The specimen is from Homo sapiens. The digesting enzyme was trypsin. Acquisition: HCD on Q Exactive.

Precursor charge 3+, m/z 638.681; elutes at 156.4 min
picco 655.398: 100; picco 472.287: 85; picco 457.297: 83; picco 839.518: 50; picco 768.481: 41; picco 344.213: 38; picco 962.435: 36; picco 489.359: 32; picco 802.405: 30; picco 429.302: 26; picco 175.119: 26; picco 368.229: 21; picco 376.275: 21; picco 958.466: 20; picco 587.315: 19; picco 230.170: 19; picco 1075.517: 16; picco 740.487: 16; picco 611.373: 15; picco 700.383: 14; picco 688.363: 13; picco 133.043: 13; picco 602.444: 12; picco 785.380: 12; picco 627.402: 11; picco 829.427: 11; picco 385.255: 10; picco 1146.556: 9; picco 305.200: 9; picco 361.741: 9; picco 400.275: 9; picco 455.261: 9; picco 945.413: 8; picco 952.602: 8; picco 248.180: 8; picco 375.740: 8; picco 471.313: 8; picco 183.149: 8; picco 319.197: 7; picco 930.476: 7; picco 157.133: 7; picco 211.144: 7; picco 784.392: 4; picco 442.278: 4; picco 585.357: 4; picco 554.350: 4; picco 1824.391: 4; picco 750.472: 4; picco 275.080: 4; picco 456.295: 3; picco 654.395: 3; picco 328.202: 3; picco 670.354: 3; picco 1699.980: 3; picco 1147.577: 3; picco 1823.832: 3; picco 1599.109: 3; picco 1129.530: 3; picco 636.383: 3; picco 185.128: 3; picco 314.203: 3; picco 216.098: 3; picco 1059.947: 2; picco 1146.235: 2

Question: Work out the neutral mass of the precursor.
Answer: The neutral mass is 1913.021 Da, from (m/z − 1.00728) × 3.

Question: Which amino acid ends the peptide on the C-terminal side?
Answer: Arginine, symbol R.

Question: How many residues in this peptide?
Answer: It contains 15 residues.

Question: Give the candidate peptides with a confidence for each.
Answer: [TMT6plex]-NLPTIALC[Carbamidomethyl]NTDSPLR
Estimated confidence: 99%

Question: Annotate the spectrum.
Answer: 175.119 -> y1 +R | 385.255 -> y3 +PL | 472.287 -> y4 +S | 587.315 -> y5 +D | 688.363 -> y6 +T | 802.405 -> y7 +N | 962.435 -> y8 +C[Carbamidomethyl] | 1075.517 -> y9 +L | 1146.556 -> y10 +A | 344.213 -> b1 +[TMT6plex]-N | 457.297 -> b2 +L | 554.350 -> b3 +P | 655.398 -> b4 +T | 768.481 -> b5 +I | 839.518 -> b6 +A | 952.602 -> b7 +L | 368.229 -> y3-17 | 455.261 -> y4-17 | 670.354 -> y6-18 | 784.392 -> y7-18 | 785.380 -> y7-17 | 945.413 -> y8-17 | 1129.530 -> y10-17 | 750.472 -> b5-18 | 429.302 -> a2 | 627.402 -> a4 | 740.487 -> a5 | 157.133 -> int. IA-28 | 183.149 -> int. LP-28 | 185.128 -> int. IA | 211.144 -> int. LP | 216.098 -> int. NT | 275.080 -> int. C[Carbamidomethyl]N | 133.043 -> C(cam) immonium | 230.170 -> whole tag

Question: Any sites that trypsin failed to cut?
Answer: Zero.

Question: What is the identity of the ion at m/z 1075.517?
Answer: The ion y9 accounts for m/z 1075.517: the last 9 residues (LCNTDSPLR), charge 1+.